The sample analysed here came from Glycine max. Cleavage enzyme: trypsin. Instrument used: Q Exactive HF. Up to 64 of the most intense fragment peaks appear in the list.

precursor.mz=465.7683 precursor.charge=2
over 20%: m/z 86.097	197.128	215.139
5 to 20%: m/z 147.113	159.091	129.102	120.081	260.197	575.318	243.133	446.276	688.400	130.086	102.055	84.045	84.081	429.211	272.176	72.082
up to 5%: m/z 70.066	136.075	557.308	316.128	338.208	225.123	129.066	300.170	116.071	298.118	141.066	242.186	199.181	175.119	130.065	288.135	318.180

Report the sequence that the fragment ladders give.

Converting the precursor at m/z 465.7683 (2+) to neutral mass gives 929.522 Da.

With water plus a proton (19.018) as the starting point, the y ladder from the C-terminus reads:
y1 147.113: +128.095 = K
y2 260.197: +113.084 = L/I
y3 446.276: +186.079 = W
y4 575.318: +129.042 = E
y5 688.400: +113.082 = L/I
Step from the last y ion to MH+: 242.13 = possibly E + L/I, or K + N

Together the steps give <242.13>LEWLK, with each open stretch written as its mass. Each L may be isoleucine.

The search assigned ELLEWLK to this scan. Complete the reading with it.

242.13 = EL (calculated 242.127)
Calculated mass 929.522 Da; observed 929.522 Da.

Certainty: high
Ions assigned:
86.097: immonium L/I
215.139: a2+
147.113: y1+
159.091: immonium W
129.102: y1-H2O+
260.197: y2+
575.318: y4+
243.133: b2+
446.276: y3+
688.400: y5+
130.086: y1-NH3+
102.055: a1+
84.045: immonium E-H2O
84.081: immonium K-NH3
429.211: LEW internal
272.176: WL-CO internal
557.308: y4-H2O+
316.128: EW internal
338.208: b3-H2O+
225.123: b2-H2O+
300.170: WL internal
298.118: EW-H2O internal
242.186: y2-H2O+
288.135: EW-CO internal